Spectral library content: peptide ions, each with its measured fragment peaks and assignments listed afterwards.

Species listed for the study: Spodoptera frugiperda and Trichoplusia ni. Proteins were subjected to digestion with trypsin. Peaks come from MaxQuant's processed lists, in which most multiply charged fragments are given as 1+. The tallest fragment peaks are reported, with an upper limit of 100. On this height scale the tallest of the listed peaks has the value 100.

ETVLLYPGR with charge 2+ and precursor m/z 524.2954
120.081,3
129.102,3
136.076,3 "imm Y"
138.692,1
140.071,5
147.113,2
155.082,2 "PG internal"
159.077,1
159.635,1
173.287,1
175.119,7 "y1+"
183.109,1
185.092,9
185.165,7 "VL-CO internal"
195.076,6
199.181,6 "LL-CO internal"
201.123,3 "TV internal"
203.103,8 "a2+"
213.087,29 "b2-H2O+"
213.160,5 "VL internal"
215.140,2
224.137,2
227.175,3 "LL internal"
231.098,12 "b2+"
261.126,2
266.150,3
284.162,3
294.145,10
302.062,2
312.159,28 "b3-H2O+"
314.206,2 "TVL internal"
329.194,36 "y3+"
330.162,12
397.245,10
409.218,2
425.239,16 "b4-H2O+"
443.251,2 "b4+"
475.227,3 "y4-NH3+"
484.246,2
492.256,83 "y4+"
575.292,6
590.306,2
605.340,100 "y5+"
622.335,3
633.324,7
718.425,85 "y6+"
759.380,3
804.402,2
817.494,35 "y7+"
1016.487,3
1016.504,6
Reliability: 99%

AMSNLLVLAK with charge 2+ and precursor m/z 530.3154
120.080,7
127.087,46
129.102,7 "y1-H2O+"
130.086,4 "y1-NH3+"
136.075,2
147.113,12 "y1+"
157.134,5 "LA-CO internal"
159.091,1
175.090,50 "a2+"
175.118,1
175.543,1
183.149,23
185.128,2 "LA internal"
200.139,5 "y2-H2O+"
202.082,6 "SN internal"
203.085,16 "b2+"
211.144,10
213.160,2 "LV internal"
218.151,9 "y2+"
221.031,1
245.129,1
282.181,5
290.115,3 "b3+"
300.155,6
300.193,2
315.166,11 "SNL internal"
328.129,1
331.234,16 "y3+"
341.219,1 "NLL internal"
363.185,2
373.148,1
383.230,2
384.169,2
413.239,7
428.250,10 "SNLL internal"
430.303,15 "y4+"
482.307,1
488.278,2
510.292,7
513.265,2
521.310,2 "precursor-H2O++"
526.323,2
527.321,11
543.388,18 "y5+"
569.263,2
576.003,1
597.306,2
599.396,5
623.377,5
624.391,2
640.402,2
656.474,15 "y6+"
663.381,7
666.451,1
694.350,2
697.363,1
711.431,2
715.361,39
763.417,2
770.514,15 "y7+"
783.472,5
834.415,2
839.528,3
840.517,4 "y8-NH3+"
852.420,10
857.547,100 "y8+"
867.537,4
965.501,1
973.558,7
988.603,2
1084.593,6
1377.742,22
1490.820,6
Reliability: 99%

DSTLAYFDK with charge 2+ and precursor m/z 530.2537
120.081,5 "imm F"
126.127,1
129.103,7 "y1-H2O+"
130.050,5
130.086,4 "y1-NH3+"
136.076,7 "imm Y"
147.113,11 "y1+"
157.061,5
157.134,2 "LA-CO internal"
169.134,7
171.076,1
175.071,22 "a2+"
175.118,2
183.149,4
185.055,5 "b2-H2O+"
185.128,2 "LA internal"
187.144,15 "TL-CO internal"
197.128,6 "TL-H2O internal"
203.067,9 "b2+"
207.113,3 "AY-CO internal"
211.143,4
215.139,7 "TL internal"
232.140,2
233.164,1
235.108,8 "AY internal"
240.097,6
241.083,2
244.129,1 "y2-H2O+"
244.505,1
249.160,1
258.109,5
262.140,22 "y2+"
268.093,13
268.165,4 "TLA-H2O internal"
284.159,2
286.069,2
286.103,35 "b3-H2O+"
286.176,4 "TLA internal"
304.114,5 "b3+"
325.188,1
348.191,4 "LAY internal"
353.184,1
378.700,1 "y6++"
382.179,1 "AYF internal"
399.186,4 "b4-H2O+"
409.208,26 "y3+"
417.197,1 "b4+"
426.167,5 "YFD internal"
497.205,3 "AYFD internal"
521.281,1
572.272,44 "y4+"
606.340,1
630.285,3
643.309,100 "y5+"
701.338,1
702.369,1
735.373,3
756.393,54 "y6+"
783.347,1
799.458,2
813.390,1
839.429,8 "y7-H2O+"
848.384,1
849.420,5
857.442,33 "y7+"
902.444,1
903.455,1
906.433,3
908.452,6
929.443,3
946.475,12
954.448,1
1042.532,6
1059.558,39
Reliability: 99%